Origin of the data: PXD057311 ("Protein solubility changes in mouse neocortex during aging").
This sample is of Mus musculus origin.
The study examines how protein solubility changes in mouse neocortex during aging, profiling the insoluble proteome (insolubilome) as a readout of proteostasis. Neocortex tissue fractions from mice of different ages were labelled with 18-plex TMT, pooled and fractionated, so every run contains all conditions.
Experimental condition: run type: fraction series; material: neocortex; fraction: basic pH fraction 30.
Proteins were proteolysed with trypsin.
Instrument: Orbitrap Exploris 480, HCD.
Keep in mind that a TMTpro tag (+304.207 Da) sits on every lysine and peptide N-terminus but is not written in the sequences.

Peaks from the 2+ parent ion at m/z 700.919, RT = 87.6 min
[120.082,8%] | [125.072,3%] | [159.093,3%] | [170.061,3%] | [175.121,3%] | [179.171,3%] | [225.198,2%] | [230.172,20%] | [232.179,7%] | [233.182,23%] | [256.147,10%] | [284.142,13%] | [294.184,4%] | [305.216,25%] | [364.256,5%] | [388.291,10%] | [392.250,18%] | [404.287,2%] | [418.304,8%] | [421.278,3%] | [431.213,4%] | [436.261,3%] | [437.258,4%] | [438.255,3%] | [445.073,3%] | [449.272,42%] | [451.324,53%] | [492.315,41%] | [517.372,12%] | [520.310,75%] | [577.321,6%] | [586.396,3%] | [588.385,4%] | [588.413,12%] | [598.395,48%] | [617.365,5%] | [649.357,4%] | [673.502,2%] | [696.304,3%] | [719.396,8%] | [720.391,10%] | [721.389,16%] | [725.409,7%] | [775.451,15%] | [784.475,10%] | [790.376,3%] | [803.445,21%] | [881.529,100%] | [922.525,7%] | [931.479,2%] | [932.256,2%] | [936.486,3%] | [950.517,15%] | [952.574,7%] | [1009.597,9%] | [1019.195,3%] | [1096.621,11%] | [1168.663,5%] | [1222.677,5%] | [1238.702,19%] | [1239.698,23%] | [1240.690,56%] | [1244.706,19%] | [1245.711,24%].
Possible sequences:
* SGAPWFK | very strong, 99%
Modifications: only the fixed ones
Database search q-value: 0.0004
Organism: Mus musculus
Order taken from the database: none
Matched peaks: 120.082 [imm(F)], 159.093 [imm(W)], 256.147 [internal-PW-CO], 284.142 [internal-PW], 305.216 [intact tag], 364.256 [a1], 392.250 [b1], 421.278 [a2], 431.213 [internal-PWF], 449.272 [b2], 451.324 [y1], 492.315 [a3], 520.310 [b3], 598.395 [y2], 617.365 [b4], 775.451 [a5], 784.475 [y3], 803.445 [b5], 881.529 [y4], 922.525 [a6], 950.517 [b6], 952.574 [y5], 1009.597 [y6]